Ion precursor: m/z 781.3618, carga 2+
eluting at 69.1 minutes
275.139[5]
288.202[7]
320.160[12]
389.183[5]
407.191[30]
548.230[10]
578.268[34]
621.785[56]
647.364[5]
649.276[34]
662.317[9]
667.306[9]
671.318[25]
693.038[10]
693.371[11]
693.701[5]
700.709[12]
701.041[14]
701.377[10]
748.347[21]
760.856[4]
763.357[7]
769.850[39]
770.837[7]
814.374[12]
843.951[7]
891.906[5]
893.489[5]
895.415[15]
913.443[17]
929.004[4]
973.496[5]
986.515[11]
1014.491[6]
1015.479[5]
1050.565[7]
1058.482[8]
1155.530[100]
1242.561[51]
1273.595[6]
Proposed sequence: GYVSPYFVTDQ(deam)ER
ID confidence: strong, 95%
Matched intensity: 70%; Cleavages seen: 8 of 12; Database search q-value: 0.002; Neutral mass: 1560.709 Da; Order not fixed by the main ion series: G1-Y2, D10-R13
Peak assignments:
* 320.16 = b3+
* 389.18 = b4-H2O+
* 407.19 = b4+
* 548.23 = y4+
* 578.27 = y9++
* 621.79 = y10++
* 649.28 = y5+
* 662.32 = y11-H2O++
* 667.31 = b6+
* 671.32 = y11++
* 748.35 = y6+
* 814.37 = b7+
* 895.42 = y7+
* 913.44 = b8+
* 1014.49 = b9+
* 1058.48 = y8+
* 1155.53 = y9+
* 1242.56 = y10+

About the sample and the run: Chemoautotrophic acid mine drainage biofilms grown in laboratory bioreactors with (15NH4)2SO4 as nitrogen source; whole-cell protein extract digested and analysed by LC-MS/MS on an LTQ Orbitrap Velos with Orbitrap MS2. Recorded for this sample: organism: acid mine drainage microbial community; material: biofilm; time: time point 0; setting: laboratory bioreactor, 40 °C, aerobic. Cleaved with trypsin. Spectra from LTQ Orbitrap Velos, fragmentation method CID.